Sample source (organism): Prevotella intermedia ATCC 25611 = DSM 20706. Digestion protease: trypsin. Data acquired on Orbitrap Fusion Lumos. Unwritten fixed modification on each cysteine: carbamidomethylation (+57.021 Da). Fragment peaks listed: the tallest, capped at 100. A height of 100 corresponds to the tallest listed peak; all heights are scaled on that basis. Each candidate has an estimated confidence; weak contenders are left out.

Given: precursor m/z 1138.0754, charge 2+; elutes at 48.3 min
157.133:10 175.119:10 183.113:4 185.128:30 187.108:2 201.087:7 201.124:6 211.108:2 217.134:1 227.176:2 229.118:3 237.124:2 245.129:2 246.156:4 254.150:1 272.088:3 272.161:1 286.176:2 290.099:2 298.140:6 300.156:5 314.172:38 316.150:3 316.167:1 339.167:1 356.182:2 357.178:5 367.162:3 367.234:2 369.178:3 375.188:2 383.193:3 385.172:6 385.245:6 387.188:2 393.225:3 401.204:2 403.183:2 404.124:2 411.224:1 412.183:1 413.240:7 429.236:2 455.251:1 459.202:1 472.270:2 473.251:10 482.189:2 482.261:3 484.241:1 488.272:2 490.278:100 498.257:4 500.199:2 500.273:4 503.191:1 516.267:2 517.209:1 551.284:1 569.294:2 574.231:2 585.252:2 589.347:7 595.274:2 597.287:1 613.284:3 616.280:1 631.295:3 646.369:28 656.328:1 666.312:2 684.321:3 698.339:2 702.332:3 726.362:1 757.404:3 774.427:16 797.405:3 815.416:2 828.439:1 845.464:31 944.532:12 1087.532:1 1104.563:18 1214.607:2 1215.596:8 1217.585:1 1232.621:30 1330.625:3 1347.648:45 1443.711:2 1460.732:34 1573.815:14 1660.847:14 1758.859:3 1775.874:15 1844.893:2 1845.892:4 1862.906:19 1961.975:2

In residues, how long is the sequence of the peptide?
Peptide length = 21 residues.

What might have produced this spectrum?
LAEVSN(deam)SIIDQCVAQGVPFAR
Est. probability: 99%

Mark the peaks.
y4+ = 490.278, y12+ = 1347.648, b3+ = 314.172, y13+ = 1460.732, y8+ = 845.464, b2+ = 185.128, y11+ = 1232.621, y6+ = 646.369, y17+ = 1862.906, y10+ = 1104.563, y7+ = 774.427, y16+ = 1775.874, y14+ = 1573.815, y15+ = 1660.847, y9+ = 944.532, y1+ = 175.119, y4-NH3+ = 473.251, a2+ = 157.133, y11-NH3+ = 1215.596, int(AE) = 201.087, y5+ = 589.347, b4+ = 413.240, int(EVS-H2O) = 298.140, a4+ = 385.245, int(SI) = 201.124, int(AEV) = 300.156, int(IDQ) = 357.178, int(SI-H2O) = 183.113, b5+ = 500.273, y2+ = 246.156, y17-NH3+ = 1845.892, int(SN(deam)S-H2O) = 272.088, b7-H2O+ = 684.321, int(EV) = 229.118, int(EVS) = 316.150, y7-NH3+ = 757.404, b8-H2O+ = 797.405, y12-NH3+ = 1330.625, b5-H2O+ = 482.261, y3+ = 393.225, y16-NH3+ = 1758.859, b7+ = 702.332, int(SN(deam)SI) = 403.183, a3+ = 286.176, int(SN(deam)S) = 290.099, b8+ = 815.416, y4-H2O+ = 472.270, y17-H2O+ = 1844.893, int(N(deam)SII) = 429.236, int(AEVS) = 387.188, int(PF) = 245.129, int(VS) = 187.108, int(DQC) = 404.124, y13-NH3+ = 1443.711, y18+ = 1961.975, int(II) = 227.176, int(EV-H2O) = 211.108, int(GVP) = 254.150, b6-H2O+ = 597.287, int(PF-CO) = 217.134, y8-NH3+ = 828.439, int(IDQC) = 517.209, int(PFA) = 316.167, int(DQCV) = 503.191, y10-NH3+ = 1087.532, int(QCVA) = 459.202

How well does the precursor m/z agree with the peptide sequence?
Against the calculated m/z of 1138.0730, the error is +2.1 ppm.

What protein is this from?
succinate dehydrogenase (sdhA, A0A0S3UKA6), residues 118 to 138.